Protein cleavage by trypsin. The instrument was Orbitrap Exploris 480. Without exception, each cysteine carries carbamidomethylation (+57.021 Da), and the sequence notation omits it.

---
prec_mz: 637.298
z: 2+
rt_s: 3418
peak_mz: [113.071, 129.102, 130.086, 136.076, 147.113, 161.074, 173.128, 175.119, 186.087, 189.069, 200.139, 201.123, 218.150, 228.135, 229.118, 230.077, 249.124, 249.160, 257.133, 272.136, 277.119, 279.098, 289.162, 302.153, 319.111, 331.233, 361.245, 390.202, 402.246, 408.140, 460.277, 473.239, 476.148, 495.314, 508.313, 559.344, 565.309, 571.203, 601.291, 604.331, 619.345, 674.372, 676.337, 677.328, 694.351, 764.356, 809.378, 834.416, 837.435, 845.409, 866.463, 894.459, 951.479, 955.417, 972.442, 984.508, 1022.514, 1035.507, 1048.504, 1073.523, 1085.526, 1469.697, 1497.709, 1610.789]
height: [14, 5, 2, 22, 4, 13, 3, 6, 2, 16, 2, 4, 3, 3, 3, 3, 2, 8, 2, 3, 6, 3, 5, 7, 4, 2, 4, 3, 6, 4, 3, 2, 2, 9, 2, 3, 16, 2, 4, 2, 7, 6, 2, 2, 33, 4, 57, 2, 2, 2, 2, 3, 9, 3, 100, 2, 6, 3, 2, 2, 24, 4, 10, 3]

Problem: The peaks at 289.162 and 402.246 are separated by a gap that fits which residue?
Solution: The gap comes to 113.084. The residue that fits is leucine or isoleucine (L/I), residue mass 113.084.

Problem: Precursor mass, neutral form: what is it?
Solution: Using (m/z − 1.00728) × 2, the mass is 1272.581 Da.

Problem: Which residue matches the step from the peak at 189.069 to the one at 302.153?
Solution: Difference 113.084, in line with leucine or isoleucine (L/I) (residue mass 113.084).

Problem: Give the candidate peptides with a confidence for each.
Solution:
  GMIYDEYINR: secure, 99%

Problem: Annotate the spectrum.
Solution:
Imm-Y: 136.076
a2: 161.074
y1: 175.119
b2: 189.069
internal IN-CO: 200.139
internal IN: 228.135
y2-NH3: 272.136
internal YD: 279.098
y2: 289.162
b3: 302.153
y3: 402.246
internal YDE: 408.140
y4: 565.309
internal YDEY: 571.203
y5-H2O: 676.337
y5-NH3: 677.328
y5: 694.351
y6: 809.378
y7-NH3: 955.417
y7: 972.442
y8: 1085.526

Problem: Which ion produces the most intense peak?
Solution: The signal at m/z 972.442 is annotated y7: the last 7 residues (YDEYINR), charge 1+.